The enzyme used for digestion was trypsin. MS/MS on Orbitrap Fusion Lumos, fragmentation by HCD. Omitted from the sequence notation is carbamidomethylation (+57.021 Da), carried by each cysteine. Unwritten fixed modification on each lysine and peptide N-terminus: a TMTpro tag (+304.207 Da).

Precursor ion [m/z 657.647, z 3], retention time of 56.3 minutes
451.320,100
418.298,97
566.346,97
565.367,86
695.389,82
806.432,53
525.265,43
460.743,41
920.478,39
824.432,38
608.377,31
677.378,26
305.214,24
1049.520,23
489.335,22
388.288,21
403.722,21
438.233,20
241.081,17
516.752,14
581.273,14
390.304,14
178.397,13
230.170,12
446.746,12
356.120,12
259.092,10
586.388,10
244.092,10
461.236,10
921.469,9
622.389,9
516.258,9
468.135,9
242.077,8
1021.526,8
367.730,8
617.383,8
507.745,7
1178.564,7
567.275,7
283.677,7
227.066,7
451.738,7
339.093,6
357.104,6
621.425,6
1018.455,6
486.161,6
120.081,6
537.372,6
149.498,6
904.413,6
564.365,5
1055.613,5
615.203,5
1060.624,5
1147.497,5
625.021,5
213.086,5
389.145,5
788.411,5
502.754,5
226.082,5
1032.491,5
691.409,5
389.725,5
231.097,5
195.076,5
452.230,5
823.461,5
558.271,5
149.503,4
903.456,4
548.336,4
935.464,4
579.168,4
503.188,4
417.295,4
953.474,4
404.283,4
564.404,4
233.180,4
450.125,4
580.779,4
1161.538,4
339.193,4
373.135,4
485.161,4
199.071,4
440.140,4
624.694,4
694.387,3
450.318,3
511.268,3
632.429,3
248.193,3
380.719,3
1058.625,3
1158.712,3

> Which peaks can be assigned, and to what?
451.320 y1 +K, 566.346 y2 +D, 283.677 y2^2, 695.389 y3 +E, 824.432 y4 +E, 953.474 y5 +E, 418.298 b1 +L, 565.367 b2 +F, 622.389 b3 +G, 904.413 b5 +S[Phospho]D, 1018.455 b6 +N, 1147.497 b7 +E, 548.336 y2-18, 677.378 y3-18, 339.193 y3-18^2, 935.464 y5-18, 691.409 b4-98, 806.432 b5-98, 920.478 b6-98, 1049.520 b7-98, 1178.564 b8-98, 390.304 a1, 537.372 a2, 226.082 internal NE-18, 231.097 internal EE-28, 241.081 internal EE-18, 244.092 internal NE, 259.092 internal EE, 373.135 internal NEE, 120.081 imm(F), 305.214 intact tag

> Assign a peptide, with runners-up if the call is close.
#1 LFGS[Phospho]DNEEEDK (confident, 99%)

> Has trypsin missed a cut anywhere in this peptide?
None present.

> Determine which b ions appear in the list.
b1, b2, b3, b5, b6 and b7.

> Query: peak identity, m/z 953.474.
That's y5 at m/z 953.474, in other words the last 5 residues (EEEDK), charge 1+.